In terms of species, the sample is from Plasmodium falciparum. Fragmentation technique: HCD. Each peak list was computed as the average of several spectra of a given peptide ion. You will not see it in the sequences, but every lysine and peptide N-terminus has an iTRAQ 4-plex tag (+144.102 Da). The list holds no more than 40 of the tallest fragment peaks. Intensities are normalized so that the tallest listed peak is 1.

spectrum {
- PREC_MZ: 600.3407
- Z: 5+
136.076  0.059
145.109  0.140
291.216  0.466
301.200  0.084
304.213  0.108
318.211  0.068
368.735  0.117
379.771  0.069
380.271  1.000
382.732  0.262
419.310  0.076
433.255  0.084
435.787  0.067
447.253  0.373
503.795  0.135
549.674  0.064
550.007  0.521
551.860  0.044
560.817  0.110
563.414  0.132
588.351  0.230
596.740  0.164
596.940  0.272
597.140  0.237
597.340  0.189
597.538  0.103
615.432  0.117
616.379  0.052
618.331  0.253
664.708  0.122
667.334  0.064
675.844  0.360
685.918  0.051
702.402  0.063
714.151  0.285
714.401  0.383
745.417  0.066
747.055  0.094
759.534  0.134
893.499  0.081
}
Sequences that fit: {"AKFEELNDDLFRETLEPVKK": 0.99}
PTMs: only the fixed ones
Calculated mass: 2996.6670 Da
Stretches of unproven order: A1-F3, L10-R12, T14-E16, P17-V18
Peak identities: 380.271 = y4²⁺ | 550.007 = y11³⁺ | 291.216 = y1 | 447.253 = b5²⁺ | 675.844 = b9²⁺ | 596.940 = p-NH3⁵⁺ | 382.732 = b4²⁺ | 618.331 = b8²⁺ | 597.140 = p-NH3⁵⁺ iso1 | 588.351 = y12³⁺ | 597.340 = p-NH3⁵⁺ iso2 | 596.740 = p-H2O⁵⁺ | 145.109 = tag ion | 503.795 = b6²⁺ | 759.534 = y4 | 563.414 = y2 | 664.708 = y14³⁺ | 560.817 = b7²⁺ | 597.538 = p-NH3⁵⁺ iso3 | 747.055 = b16³⁺ | 893.499 = b5 | 318.211 = b3²⁺ | 435.787 = y5-H2O²⁺ | 745.417 = y16³⁺ | 667.334 = b9-NH3²⁺ | 702.402 = y15³⁺ | 616.379 = y8²⁺ | 685.918 = y9-NH3²⁺ | 551.860 = y7²⁺